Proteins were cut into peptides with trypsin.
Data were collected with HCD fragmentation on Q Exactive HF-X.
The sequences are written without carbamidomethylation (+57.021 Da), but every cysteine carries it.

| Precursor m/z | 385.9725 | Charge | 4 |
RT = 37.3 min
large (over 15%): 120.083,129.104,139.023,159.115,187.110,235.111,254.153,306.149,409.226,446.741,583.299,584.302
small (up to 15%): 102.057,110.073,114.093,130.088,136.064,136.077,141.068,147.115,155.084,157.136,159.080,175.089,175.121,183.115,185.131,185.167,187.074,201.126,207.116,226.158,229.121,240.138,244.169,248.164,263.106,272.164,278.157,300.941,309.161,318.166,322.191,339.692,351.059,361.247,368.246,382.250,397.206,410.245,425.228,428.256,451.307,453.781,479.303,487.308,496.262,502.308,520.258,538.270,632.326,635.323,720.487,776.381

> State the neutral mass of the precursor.
The value is 1539.861 Da, the product of (m/z − 1.00728) and 4.

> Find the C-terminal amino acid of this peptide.
It is arginine (R).

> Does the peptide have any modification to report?
No modification to report.

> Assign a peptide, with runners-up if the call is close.
1) GEKIPKPGVPESFR | 99%

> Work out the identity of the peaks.
254.15 b5-H2O++ | 120.08 immonium F | 409.23 y3 | 175.12 y1 | 520.26 y4-H2O | 428.26 b4 | 538.27 y4 | 410.25 b4-H2O | 159.08 a2 | 318.17 y5++ | 479.30 internal PKPGV | 102.06 immonium E | 309.16 y5-H2O++ | 502.31 b10++ | 635.32 y5 | 382.25 internal KPGV | 322.19 y2 | 453.78 b9++ | 187.07 b2

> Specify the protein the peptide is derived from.
DNA-directed RNA polymerase subunit beta (rpoB, A0AAW9JRT0, Carnobacterium maltaromaticum), residues 1115 to 1128.

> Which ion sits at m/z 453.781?
At m/z 453.781 the ion is b9++, which denotes the first 9 residues (GEKIPKPGV), charge 2+.

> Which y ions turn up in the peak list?
y1, y2, y3, y4 and y5.